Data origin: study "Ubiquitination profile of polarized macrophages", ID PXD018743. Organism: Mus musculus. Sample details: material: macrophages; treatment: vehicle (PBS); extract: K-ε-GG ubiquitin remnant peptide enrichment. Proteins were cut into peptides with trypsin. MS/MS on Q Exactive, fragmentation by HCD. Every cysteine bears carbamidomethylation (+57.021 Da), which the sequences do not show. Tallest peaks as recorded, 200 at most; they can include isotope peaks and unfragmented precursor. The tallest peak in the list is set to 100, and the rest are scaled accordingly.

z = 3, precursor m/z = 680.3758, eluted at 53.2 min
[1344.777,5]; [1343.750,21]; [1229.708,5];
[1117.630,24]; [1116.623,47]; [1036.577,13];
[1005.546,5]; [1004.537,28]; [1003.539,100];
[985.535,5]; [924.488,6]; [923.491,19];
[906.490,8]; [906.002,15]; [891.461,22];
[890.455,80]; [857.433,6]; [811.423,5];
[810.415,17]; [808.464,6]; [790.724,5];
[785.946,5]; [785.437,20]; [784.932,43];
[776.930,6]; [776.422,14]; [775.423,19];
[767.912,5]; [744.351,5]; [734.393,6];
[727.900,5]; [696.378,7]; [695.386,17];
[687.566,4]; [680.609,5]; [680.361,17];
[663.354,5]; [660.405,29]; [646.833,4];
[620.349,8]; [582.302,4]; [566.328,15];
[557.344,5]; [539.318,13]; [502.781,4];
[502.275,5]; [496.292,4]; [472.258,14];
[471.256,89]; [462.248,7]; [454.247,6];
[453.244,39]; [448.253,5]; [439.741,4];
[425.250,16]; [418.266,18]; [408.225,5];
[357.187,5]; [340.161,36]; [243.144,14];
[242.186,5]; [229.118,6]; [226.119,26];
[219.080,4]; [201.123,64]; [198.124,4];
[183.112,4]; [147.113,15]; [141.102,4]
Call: DLK(+114.04)PQNLLIDDK(+114.04)GTIK - good
Modifications: a diglycine remnant of ubiquitin on K3 and a diglycine remnant of ubiquitin on K12
Mass error: -0.1 ppm
Explained intensity: 82%
Bond coverage: 11 of 15
Measured neutral mass: 2038.106 Da
Order not shown by the fragments: D1-L2, P4-Q5, G13-I15
Matched peaks: 147.113 (y1), 198.124 (int(PQ-CO)), 201.123 (a2), 226.119 (int(PQ)), 229.118 (b2), 242.186 (y2-H2O), 340.161 (int(PQN)), 418.266 (y4), 453.244 (b3-H2O), 454.247 (b3-H2O isotope), 462.248 (b7++), 471.256 (b3), 472.258 (b3 isotope), 502.275 (y8++), 502.781 (y8++ isotope), 566.328 (b9-H2O++), 582.302 (int(K(+114.04)PQN)), 660.405 (y5), 727.900 (y12-NH3++), 775.423 (y6), 776.422 (y6 isotope), 784.932 (y13++), 785.437 (y13++ isotope), 785.946 (y13++ 2nd isotope), 810.415 (b6), 811.423 (b6 isotope), 890.455 (y7), 891.461 (y7 isotope), 906.002 (y14++), 923.491 (b7), 924.488 (b7 isotope), 985.535 (y8-H2O), 1003.539 (y8), 1004.537 (y8 isotope), 1005.546 (y8 2nd isotope), 1036.577 (b8), 1116.623 (y9), 1117.630 (y9 isotope), 1229.708 (y10), 1343.750 (y11)